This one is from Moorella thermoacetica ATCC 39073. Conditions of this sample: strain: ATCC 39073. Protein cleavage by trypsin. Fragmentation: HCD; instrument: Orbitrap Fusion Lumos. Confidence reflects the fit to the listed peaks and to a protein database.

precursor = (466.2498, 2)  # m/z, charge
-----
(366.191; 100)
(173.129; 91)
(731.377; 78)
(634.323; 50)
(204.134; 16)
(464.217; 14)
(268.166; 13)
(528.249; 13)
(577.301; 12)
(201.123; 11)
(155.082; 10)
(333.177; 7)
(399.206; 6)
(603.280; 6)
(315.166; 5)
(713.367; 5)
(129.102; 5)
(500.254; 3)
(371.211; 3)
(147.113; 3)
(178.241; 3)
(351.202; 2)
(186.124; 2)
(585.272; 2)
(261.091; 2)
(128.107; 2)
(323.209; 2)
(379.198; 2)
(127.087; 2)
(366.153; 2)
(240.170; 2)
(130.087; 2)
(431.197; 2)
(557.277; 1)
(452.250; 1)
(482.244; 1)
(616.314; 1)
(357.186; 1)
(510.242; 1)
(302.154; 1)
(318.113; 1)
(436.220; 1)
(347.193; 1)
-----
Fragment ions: y7++ (366.191), a2 (173.129), y7 (731.377), y6 (634.323), y2 (204.134), y4 (464.217), int. IPG (268.166), int. PGLME (528.249), y5 (577.301), b2 (201.123), int. PG (155.082), y3 (333.177), int. PGLM (399.206), y3-H2O (315.166), y7-H2O (713.367), y1-H2O (129.102), y1 (147.113), y2-H2O (186.124), int. PGLMEG (585.272), int. ME (261.091), int. PG-CO (127.087), y1-NH3 (130.087), int. GLME (431.197), y6-H2O (616.314), y7-H2O++ (357.186), int. GLM (302.154), int. MEG (318.113)
Peptide candidates:
1. SIPGLMEGK 0.99
Elemental formula: C40H70N10O13S; Monoisotopic mass: 930.4845 Da; Explained intensity: 93%; From protein: Putative K(+)-stimulated pyrophosphate-energized sodium pump 1 (hppA1, Q2RIS7); Protein positions: 532-540; Measured neutral mass: 930.485 Da